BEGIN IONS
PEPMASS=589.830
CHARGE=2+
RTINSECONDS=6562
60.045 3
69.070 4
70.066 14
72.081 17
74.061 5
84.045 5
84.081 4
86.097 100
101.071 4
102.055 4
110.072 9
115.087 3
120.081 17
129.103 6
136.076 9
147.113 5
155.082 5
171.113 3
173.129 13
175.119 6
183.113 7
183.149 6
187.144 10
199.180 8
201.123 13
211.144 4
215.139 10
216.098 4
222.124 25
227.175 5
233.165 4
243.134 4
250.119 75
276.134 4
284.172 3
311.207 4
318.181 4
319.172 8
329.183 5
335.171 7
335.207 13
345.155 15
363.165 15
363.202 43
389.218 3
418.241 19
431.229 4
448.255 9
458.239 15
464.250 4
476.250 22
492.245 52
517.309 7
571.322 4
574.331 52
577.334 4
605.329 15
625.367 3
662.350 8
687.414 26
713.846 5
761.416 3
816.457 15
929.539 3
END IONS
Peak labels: 175.119 y1 +R, 687.414 y6, 816.457 y7 +E, 363.202 b3 +KYA, 492.245 b4 +E, 335.207 a3, 464.250 a4, 84.045 immonium E-H2O, 84.081 immonium K-NH3, 86.097 immonium L/I, 102.055 immonium E, 136.076 immonium Y
Top candidate: KYAEEAAKLR
How sure: favoured

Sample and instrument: Biological source: Cryptococcus neoformans VNI. Experimental condition: strain: clinical isolate 2807 (VNI); material: cytoplasmic protein extract of yeast cells; medium: minimal medium. Cleavage enzyme: trypsin. Spectra were acquired on Q Exactive HF.